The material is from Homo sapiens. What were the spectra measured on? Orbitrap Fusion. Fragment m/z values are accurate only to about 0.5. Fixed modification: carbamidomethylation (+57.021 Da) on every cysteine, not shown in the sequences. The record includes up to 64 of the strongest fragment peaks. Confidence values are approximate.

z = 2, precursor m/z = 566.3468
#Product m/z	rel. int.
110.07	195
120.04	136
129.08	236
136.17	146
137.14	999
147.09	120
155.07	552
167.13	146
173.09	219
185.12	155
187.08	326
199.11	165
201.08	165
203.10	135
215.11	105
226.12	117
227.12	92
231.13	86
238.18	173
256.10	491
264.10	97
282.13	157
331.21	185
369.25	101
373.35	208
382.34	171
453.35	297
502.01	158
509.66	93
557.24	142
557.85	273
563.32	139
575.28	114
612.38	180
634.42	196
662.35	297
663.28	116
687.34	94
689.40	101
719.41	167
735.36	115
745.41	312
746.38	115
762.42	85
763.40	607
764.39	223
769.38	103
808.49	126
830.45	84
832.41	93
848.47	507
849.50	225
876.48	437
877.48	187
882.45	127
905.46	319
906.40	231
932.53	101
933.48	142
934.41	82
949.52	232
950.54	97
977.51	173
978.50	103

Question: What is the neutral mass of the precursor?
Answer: 1130.679 Da, calculated as (m/z − 1.00728) × 2.

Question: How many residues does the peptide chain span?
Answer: 10 residues long.

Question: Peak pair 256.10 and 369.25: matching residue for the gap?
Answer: Observed 113.15, residue mass 113.08, matched to leucine or isoleucine (L/I).

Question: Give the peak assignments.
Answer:
ion	m/z
y1-H2O	137.14
y1	155.07
y2-H2O	238.18
y2	256.10
b2	264.10
y3	369.25
precursor-H2O(2+)	557.24
b5	563.32
b6	662.35
b6+i	663.28
b7-H2O	745.41
b7	763.40
b7+i	764.39
b8	876.48
b8+i	877.48
b9	977.51
b9+i	978.50

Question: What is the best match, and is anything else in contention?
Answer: R[+10.0083]PELGVTLTK[+8.0142] (confidence 99%)

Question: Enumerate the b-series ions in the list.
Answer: b2, b5, b6, b7, b8 and b9.

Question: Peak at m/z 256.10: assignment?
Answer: The signal at m/z 256.10 is annotated y2: the last 2 residues (TK), charge 1+.